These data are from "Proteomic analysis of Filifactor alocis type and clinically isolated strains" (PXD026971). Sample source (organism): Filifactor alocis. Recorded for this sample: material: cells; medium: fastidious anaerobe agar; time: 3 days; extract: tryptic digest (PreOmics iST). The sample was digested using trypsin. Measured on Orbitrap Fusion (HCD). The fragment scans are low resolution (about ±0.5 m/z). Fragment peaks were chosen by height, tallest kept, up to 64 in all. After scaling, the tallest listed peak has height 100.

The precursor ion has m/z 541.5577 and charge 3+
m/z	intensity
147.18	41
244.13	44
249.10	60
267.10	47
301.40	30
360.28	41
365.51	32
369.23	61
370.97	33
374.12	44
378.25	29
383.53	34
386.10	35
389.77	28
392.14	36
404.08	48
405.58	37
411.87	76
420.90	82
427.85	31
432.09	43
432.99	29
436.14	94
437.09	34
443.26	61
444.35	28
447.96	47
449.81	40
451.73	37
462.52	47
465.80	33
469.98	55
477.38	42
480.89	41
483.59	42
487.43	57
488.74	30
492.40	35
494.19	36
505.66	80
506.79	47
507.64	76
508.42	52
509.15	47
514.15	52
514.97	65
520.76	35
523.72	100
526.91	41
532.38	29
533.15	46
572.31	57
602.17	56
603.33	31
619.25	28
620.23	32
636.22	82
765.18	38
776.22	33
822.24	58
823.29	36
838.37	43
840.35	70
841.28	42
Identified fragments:
y1	147.18
y4	436.14
y6	636.22
y8	840.35
b2	267.10
b3	404.08
b4	533.15
b5	620.23
b8²⁺	494.19
y6-NH3	619.25
y7²⁺ or b6²⁺	392.14
y8²⁺ or b7²⁺	420.90
y4 iso1	437.09
y8 iso1	841.28
Peptide: EHHESYGM(ox)EAAM(ox)AK, probability 0.99
Formula: C66H99N19O25S2; Error: +0.7 ppm; Share of listed intensity explained: 24%; Bonds covered: 8 of 13; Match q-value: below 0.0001; Source protein: Rubredoxin (HMPREF0389_01462, D6GTM4); Protein positions: 307-320; Organism: Filifactor alocis; Order not fixed by the main ion series: E1-H2, G7-M8, E9-A10, A11-A13